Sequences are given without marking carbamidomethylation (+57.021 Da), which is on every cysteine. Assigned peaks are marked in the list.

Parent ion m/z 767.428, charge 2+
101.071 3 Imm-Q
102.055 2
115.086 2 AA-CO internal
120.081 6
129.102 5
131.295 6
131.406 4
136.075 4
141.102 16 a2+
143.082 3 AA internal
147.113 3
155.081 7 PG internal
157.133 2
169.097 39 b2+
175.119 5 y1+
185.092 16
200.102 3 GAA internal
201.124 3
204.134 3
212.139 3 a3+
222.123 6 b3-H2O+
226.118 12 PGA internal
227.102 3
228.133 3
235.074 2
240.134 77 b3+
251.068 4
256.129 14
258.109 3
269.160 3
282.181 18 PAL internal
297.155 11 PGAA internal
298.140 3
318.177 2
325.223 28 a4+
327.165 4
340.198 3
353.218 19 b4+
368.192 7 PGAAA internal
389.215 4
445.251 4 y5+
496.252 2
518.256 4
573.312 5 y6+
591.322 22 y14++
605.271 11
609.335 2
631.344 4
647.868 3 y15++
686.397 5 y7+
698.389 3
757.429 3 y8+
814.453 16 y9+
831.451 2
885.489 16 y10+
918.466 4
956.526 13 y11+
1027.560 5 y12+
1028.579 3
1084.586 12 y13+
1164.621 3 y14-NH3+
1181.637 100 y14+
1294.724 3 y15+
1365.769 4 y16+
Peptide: APALPGAAAGALQGAAAR
Estimated confidence: near certain, 99%
Also possible: n/a
Mods: none
Chemical formula: C66H112N22O20
Theoretical neutral mass: 1532.8423 Da
Bond coverage: 13 of 17
Protein match: Uncharacterized protein (D9Q98_008985, A0A9D4TGZ0)
Residues: 405-422

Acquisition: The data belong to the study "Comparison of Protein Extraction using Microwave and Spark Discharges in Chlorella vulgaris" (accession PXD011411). Source species: Chlorella vulgaris. Sample conditions: material: whole cells; treatment: spark discharge; extract: pellet; time: directly processed. Protein cleavage by trypsin. Instrument: Q Exactive; fragmentation: HCD.